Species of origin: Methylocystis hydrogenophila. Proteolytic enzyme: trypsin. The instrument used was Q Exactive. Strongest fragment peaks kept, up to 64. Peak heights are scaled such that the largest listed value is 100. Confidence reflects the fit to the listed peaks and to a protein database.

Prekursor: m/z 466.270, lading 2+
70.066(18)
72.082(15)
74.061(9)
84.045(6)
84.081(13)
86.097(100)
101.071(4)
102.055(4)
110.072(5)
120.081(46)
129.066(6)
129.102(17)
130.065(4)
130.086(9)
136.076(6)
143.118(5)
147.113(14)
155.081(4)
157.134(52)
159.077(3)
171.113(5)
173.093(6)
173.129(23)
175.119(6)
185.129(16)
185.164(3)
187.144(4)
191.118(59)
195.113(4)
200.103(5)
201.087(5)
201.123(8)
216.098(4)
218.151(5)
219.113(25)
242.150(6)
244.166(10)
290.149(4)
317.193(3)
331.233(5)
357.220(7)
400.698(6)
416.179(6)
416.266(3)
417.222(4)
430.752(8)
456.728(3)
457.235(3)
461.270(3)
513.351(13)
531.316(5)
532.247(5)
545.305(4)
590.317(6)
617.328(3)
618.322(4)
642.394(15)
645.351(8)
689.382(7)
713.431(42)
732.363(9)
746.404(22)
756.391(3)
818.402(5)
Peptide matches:
* AFAEIRPK (confident)
PTMs: none
Calculated mass: 930.5287 Da
Cleavages seen: 6 of 7
Order taken from the database: I5-R6
Ions assigned: 147.11 is y1 | 244.17 is y2 | 513.35 is y4 | 642.39 is y5 | 713.43 is y6 | 357.22 is y6++ | 430.75 is y7++ | 219.11 is b2 | 290.15 is b3 | 129.10 is y1-H2O | 130.09 is y1-NH3 | 191.12 is a2 | 173.09 is internal AE-CO | 201.09 is internal AE | 70.07 is Imm-P | 84.05 is Imm-E-H2O | 84.08 is Imm-K-NH3 | 86.10 is Imm-L/I | 102.06 is Imm-E | 120.08 is Imm-F